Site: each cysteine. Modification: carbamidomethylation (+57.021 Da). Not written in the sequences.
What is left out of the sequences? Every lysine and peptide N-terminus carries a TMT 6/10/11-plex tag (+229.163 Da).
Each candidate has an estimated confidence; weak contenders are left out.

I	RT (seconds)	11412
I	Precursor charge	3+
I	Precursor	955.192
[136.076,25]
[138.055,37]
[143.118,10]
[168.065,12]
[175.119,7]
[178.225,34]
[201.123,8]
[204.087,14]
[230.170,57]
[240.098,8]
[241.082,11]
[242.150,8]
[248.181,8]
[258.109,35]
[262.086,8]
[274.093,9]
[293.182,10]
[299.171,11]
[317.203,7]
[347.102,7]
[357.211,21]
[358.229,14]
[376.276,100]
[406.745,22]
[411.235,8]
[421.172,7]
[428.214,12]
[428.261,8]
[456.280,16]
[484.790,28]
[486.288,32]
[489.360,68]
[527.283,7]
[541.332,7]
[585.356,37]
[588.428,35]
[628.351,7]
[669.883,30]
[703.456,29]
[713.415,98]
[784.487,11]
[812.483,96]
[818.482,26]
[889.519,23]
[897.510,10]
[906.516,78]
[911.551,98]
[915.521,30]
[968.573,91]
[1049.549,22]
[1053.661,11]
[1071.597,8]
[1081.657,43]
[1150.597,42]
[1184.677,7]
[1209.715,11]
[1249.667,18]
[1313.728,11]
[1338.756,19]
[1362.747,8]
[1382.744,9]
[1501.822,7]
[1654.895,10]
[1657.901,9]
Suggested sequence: QQVQVVGLQEYLVTCADDVIK
ID confidence: 0.99
Modifications: only the fixed ones | Theoretical neutral mass: 2862.5567 Da | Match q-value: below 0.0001 | Protein match: Kinesin-like protein KIF2C (Kif2c, Q922S8) | Location: 423-443 | Organism: Mus musculus | Precursor neutral mass: 2862.554 Da | Residues the ladder does not order: none
Fragment matches:
* 376.276 = y1
* 489.360 = y2
* 588.428 = y3
* 703.456 = y4
* 818.482 = y5
* 889.519 = y6
* 1049.549 = y7
* 1150.597 = y8
* 1249.667 = y9
* 1362.747 = y10
* 358.229 = b1
* 486.288 = b2
* 585.356 = b3
* 713.415 = b4
* 812.483 = b5
* 911.551 = b6
* 968.573 = b7
* 1081.657 = b8
* 1209.715 = b9
* 1338.756 = b10
* 1501.822 = b11
* 784.487 = a5
* 1053.661 = a8
* 201.123 = internal VT
* 240.098 = internal QE-H2O
* 242.150 = internal LQ
* 258.109 = internal QE
* 262.086 = internal TC
* 299.171 = internal GLQ
* 347.102 = internal CAD
* 421.172 = internal QEY
* 428.214 = internal GLQE
* 136.076 = imm(Y)
* 230.170 = tag ion

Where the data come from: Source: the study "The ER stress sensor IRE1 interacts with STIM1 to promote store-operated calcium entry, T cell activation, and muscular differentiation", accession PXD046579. organism=Mus musculus. The sample: strain: mouse embryonic fibroblasts; material: cells; medium: 25 mM glucose medium; extract: Fe-NTA phosphopeptide enrichment; mixed genotypes: IRE1 knockout and IRE1 knockout with IRE1-HA re-expression. Protease for the digest: trypsin. Acquisition: HCD on Orbitrap Fusion Lumos.